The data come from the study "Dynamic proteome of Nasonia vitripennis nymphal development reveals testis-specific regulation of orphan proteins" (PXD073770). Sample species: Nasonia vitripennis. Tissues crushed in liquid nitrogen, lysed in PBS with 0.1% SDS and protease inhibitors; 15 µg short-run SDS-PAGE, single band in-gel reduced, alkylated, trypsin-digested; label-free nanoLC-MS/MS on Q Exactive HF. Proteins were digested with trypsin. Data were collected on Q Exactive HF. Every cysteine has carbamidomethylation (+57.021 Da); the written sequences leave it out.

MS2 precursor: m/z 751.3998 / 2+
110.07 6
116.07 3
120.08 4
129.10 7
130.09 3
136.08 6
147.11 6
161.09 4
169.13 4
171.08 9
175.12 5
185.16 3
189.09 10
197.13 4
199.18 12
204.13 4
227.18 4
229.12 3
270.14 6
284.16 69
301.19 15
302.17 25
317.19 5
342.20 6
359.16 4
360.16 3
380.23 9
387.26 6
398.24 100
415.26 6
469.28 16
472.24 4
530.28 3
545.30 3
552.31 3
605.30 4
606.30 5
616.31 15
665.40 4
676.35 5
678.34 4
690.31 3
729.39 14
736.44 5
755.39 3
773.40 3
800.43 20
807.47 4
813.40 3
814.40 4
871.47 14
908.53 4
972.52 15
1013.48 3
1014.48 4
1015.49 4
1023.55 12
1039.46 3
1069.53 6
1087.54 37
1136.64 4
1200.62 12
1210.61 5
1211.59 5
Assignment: STLIDTAAIM[Oxidation]APPGK, near certain
Modified residues: oxidation on M10 | Monoisotopic mass: 1500.7858 Da | Share of listed intensity explained: 81% | Stretches of unproven order: S1-T2
Peak annotations:
ion	m/z
y1	147.11
y2	204.13
y3	301.19
y4	398.24
y5	469.28
y6	616.31
y7	729.39
y8	800.43
y9	871.47
y10	972.52
y11	1087.54
y12	1200.62
b2	189.09
b3	302.17
b4	415.26
b5	530.28
b8	773.40
y1-H2O	129.10
y1-NH3	130.09
y4-H2O	380.23
y6-CH4SO	552.31
y7-CH4SO	665.40
y8-CH4SO	736.44
y9-CH4SO	807.47
y11-CH4SO	1023.55
y11-H2O	1069.53
y12-CH4SO	1136.64
b2-H2O	171.08
b3-H2O	284.16
b8-H2O	755.39
a2	161.09
a4	387.26
internal LI-CO	199.18
internal LI	227.18
internal ID	229.12
internal LID	342.20